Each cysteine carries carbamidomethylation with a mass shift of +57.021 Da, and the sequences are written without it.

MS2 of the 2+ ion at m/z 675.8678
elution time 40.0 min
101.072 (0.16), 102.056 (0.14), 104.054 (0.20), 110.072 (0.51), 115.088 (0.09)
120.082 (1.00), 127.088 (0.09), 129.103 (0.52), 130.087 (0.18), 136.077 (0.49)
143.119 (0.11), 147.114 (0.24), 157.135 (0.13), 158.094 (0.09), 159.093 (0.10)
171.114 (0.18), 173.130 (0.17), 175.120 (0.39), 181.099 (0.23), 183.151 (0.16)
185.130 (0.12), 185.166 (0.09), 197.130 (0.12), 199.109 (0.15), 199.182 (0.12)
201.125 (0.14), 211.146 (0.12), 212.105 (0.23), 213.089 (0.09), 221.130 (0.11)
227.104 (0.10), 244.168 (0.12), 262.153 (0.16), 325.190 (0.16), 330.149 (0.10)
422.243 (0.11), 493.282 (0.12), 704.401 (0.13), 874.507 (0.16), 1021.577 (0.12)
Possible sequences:
- MPTFGLSLLESR - fair
Observed mass: 1349.721 Da
Fragment assignments: 102.056 [imm(E)] | 104.054 [imm(M)] | 120.082 [imm(F)] | 158.094 [y1-NH3+] | 175.120 [y1+] | 262.153 [y2+] | 330.149 [b3+] | 704.401 [y6+] | 874.507 [y8+] | 1021.577 [y9+]

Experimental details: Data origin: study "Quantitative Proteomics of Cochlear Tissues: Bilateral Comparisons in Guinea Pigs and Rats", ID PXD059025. Organisms in this study: Rattus norvegicus and Cavia porcellus. The sample: run type: fraction series; material: cochlea (whole tissue); health: healthy; extract: SDS-PAGE in-gel trypsin digest; fraction: gel slice 4. Digestion protease: trypsin. Acquisition: HCD on Q Exactive.